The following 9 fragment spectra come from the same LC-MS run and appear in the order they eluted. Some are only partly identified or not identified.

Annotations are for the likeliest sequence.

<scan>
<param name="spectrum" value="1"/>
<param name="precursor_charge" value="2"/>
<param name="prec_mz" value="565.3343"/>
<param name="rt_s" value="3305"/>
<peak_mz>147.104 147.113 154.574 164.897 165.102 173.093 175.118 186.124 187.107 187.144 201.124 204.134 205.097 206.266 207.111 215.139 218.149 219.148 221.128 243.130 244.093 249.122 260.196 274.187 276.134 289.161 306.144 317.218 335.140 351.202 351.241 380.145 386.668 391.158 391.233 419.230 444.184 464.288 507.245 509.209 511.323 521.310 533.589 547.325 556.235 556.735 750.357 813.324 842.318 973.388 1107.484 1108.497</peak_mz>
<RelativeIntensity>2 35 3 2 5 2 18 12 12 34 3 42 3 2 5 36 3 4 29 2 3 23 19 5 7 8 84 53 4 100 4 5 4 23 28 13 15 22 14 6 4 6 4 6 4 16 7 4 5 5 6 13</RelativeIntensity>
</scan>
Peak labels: nothing assigned
Top candidate: unidentified
Measured neutral mass: 1128.654 Da

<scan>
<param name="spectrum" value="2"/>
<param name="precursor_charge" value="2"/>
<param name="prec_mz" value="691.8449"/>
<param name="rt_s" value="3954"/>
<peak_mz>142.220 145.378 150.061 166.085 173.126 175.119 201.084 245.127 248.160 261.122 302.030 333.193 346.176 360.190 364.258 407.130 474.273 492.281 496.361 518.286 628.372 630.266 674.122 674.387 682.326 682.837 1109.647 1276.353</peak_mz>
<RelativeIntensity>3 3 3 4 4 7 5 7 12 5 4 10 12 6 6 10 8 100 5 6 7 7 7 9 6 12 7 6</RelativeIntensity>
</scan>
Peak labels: nothing assigned
Top candidate: no peptide assigned
Measured neutral mass: 1381.675 Da

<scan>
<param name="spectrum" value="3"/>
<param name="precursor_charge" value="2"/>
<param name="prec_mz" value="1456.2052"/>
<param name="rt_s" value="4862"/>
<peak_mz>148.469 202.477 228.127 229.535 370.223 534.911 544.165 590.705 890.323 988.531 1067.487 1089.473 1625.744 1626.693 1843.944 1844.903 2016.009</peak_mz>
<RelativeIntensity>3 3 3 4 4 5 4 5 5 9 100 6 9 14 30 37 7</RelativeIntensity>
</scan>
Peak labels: nothing assigned
Top candidate: unassigned
Measured neutral mass: 2910.396 Da

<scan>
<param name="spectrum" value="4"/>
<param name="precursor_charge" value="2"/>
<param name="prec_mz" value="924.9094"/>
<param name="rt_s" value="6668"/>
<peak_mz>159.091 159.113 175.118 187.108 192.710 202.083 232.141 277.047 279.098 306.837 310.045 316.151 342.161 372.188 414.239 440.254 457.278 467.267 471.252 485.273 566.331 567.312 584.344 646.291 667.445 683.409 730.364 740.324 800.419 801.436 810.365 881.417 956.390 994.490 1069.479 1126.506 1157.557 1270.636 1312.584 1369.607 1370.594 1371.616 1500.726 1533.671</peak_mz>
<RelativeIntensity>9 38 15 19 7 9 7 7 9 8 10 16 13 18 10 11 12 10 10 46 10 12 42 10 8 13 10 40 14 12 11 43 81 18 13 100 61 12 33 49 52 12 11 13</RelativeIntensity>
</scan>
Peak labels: nothing assigned
Top candidate: unknown
Measured neutral mass: 1847.804 Da

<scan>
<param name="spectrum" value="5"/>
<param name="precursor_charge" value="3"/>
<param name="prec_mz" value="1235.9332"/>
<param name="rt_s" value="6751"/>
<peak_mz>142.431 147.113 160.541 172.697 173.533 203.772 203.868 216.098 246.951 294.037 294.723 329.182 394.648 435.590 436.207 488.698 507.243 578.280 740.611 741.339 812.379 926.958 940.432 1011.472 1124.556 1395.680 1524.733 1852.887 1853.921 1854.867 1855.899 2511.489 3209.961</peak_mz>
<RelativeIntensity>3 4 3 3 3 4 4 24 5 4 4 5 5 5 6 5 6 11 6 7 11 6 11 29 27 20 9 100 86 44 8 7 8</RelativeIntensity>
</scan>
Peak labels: nothing assigned
Top candidate: no reliable match
Measured neutral mass: 3704.778 Da

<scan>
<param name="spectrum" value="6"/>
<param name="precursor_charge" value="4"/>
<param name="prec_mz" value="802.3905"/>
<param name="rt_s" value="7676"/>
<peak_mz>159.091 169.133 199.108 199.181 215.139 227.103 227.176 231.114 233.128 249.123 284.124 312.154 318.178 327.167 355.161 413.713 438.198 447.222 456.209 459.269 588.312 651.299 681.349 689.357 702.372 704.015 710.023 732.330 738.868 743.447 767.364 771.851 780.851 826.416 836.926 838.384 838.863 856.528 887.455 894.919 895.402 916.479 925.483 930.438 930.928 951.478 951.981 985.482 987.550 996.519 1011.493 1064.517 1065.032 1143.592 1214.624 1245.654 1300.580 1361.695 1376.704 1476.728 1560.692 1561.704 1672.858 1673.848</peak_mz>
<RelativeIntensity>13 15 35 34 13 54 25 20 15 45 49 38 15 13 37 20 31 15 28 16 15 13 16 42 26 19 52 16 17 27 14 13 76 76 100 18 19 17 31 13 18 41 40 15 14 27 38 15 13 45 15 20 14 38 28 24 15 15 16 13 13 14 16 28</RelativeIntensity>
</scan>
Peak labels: nothing assigned
Top candidate: unassigned
Measured neutral mass: 3205.533 Da

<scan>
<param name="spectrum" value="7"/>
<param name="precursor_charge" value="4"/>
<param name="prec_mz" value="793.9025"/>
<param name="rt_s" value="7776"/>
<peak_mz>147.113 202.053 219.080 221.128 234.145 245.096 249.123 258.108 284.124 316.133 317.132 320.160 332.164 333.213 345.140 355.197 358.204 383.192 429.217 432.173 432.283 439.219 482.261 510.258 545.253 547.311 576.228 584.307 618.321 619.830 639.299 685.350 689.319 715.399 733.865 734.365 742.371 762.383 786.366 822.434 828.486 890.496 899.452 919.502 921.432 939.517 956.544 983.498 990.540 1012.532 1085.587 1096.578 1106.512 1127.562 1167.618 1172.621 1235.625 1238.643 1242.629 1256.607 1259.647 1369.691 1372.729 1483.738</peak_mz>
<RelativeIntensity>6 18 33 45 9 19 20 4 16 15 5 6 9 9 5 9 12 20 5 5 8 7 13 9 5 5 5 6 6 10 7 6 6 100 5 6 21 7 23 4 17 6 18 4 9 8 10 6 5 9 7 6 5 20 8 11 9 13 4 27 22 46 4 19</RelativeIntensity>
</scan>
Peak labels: 147.113 = y1, 234.145 = y2, 333.213 = y3, 432.283 = y4, 547.311 = y5, 715.399 = y7, 358.204 = y7^2, 828.486 = y8, 956.544 = y9, 249.123 = b2, 320.160 = b3, 939.517 = y9-17, 221.128 = a2, 284.124 = internal PAD, 383.192 = internal PADV, 482.261 = internal PADVV
Top candidate: TFAQDVSLHIAAM[Oxidation]NPMAISSDQIPADVVSK
Conf.: tentative
Lower-ranked matches: TFAQDVSLHIAAMNPM[Oxidation]AISSDQIPADVVSK - tentative
Same sequence; the site is what is uncertain.
Protein's organism: Bdellovibrio bacteriovorus | Measured neutral mass: 3171.581 Da
Apparently also in the isolation window: AM[Oxidation]IEDLIFEAYEK, charge 2, m/z 794.39; its peaks: 219.080 = b2, 332.164 = b3, 439.219 = y3, 510.258 = y4, 639.299 = y5, 689.319 = b6, 786.366 = y6, 899.452 = y7, 1012.532 = y8, 1127.562 = y9, 1256.607 = y10, 1369.691 = y11

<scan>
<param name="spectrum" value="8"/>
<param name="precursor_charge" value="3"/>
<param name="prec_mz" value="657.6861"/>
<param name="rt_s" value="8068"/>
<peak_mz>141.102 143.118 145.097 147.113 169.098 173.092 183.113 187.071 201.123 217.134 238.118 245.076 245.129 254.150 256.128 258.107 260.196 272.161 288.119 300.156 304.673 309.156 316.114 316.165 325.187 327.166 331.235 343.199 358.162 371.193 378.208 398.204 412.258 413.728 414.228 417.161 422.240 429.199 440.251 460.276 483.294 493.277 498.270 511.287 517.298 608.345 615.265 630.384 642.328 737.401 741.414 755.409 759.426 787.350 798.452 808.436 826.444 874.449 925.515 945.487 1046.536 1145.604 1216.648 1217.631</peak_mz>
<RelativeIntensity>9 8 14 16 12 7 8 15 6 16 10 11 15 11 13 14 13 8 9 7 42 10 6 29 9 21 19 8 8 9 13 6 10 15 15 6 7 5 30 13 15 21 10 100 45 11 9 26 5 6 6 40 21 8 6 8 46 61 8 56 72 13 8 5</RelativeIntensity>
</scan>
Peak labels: 147.113 = y1, 260.196 = y2, 331.235 = y3, 460.276 = y4, 517.298 = y5, 630.384 = y6, 759.426 = y7, 874.449 = y8, 945.487 = y9, 1046.536 = y10, 1145.604 = y11, 1216.648 = y12, 169.098 = b2, 256.128 = b3, 327.166 = b4, 440.251 = b5, 511.287 = b6, 608.345 = b7, 755.409 = b8, 826.444 = b9, 925.515 = b10, 741.414 = y7-18, 238.118 = b3-18, 309.156 = b4-18, 422.240 = b5-18, 493.277 = b6-18, 737.401 = b8-18, 808.436 = b9-18, 141.102 = a2, 412.258 = a5, 483.294 = a6, 798.452 = a9, 145.097 = internal TA-28, 173.092 = internal TA, 183.113 = internal VT-18, 187.071 = internal AD, 201.123 = internal VT, 217.134 = internal PF-28, 245.076 = internal DE, 245.129 = internal PF, 254.150 = internal SAL-18, 258.107 = internal GEA, 272.161 = internal SAL, 288.119 = internal TAD, 300.156 = internal ELG, 316.114 = internal ADE, 316.165 = internal APF, 343.199 = internal ASAL, 358.162 = internal DEL, 371.193 = internal LGEA, 417.161 = internal TADE, 429.199 = internal ADEL
Top candidate: PASALAPFAVTADELGEALK
Conf.: good
Lower-ranked matches: none close
Modifications: none | Monoisotopic mass: 1970.0361 Da | Bonds covered: 18 of 19 | Measured neutral mass: 1970.036 Da

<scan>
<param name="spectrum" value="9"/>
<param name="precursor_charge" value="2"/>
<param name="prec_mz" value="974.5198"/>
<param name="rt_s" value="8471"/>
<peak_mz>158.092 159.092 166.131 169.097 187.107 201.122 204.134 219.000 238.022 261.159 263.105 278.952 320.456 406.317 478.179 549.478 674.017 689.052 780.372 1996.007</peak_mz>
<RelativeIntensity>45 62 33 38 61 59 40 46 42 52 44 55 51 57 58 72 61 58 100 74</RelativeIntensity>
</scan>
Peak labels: nothing assigned
Top candidate: no confident match
Measured neutral mass: 1947.025 Da

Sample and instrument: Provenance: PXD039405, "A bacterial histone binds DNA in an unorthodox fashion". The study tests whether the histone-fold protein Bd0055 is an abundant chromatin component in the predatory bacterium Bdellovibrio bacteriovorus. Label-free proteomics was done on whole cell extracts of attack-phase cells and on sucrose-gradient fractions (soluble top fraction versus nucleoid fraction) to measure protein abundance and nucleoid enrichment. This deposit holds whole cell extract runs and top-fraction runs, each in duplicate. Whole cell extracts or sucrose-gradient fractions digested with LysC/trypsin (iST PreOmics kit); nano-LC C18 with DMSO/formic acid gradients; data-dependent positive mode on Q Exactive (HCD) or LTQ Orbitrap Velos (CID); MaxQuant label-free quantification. Conditions of this sample: organism: Bdellovibrio bacteriovorus; material: cells; extract: whole cell extract; method: Q Exactive, HCD, 120 min gradient. The proteins underwent trypsin digestion. Ions fragmented via HCD.